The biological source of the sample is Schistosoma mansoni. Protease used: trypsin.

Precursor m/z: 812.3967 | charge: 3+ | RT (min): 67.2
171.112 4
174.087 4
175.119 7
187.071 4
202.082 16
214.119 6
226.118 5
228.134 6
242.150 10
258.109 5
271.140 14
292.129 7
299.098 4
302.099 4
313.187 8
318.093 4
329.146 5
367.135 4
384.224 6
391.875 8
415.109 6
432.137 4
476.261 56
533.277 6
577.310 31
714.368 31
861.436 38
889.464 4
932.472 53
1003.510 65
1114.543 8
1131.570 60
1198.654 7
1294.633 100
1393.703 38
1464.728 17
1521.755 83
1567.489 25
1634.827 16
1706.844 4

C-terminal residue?
Arginine, symbol R.

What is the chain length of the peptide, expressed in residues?
The peptide has 24 residues.

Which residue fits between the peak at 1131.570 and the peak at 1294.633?
The gap comes to 163.063. The residue that fits is tyrosine (Y), residue mass 163.063.

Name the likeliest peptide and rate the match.
* GVNSDDAAALGAVYQAAFHTPGFR (confidence 0.99)

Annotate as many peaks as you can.
175.119 is y1; 476.261 is y4; 577.310 is y5; 714.368 is y6; 861.436 is y7; 932.472 is y8; 1003.510 is y9; 1131.570 is y10; 1294.633 is y11; 1393.703 is y12; 1464.728 is y13; 1521.755 is y14; 271.140 is b3; 1114.543 is y10-NH3; 171.112 is internal-LG; 174.087 is internal-NS-CO; 187.071 is internal-DA; 202.082 is internal-NS; 214.119 is internal-VN; 228.134 is internal-GAV; 242.150 is internal-ALG; 258.109 is internal-DAA; 292.129 is internal-YQ; 302.099 is internal-DDA; 313.187 is internal-AALG; 318.093 is internal-SDD; 329.146 is internal-DAAA; 432.137 is internal-NSDD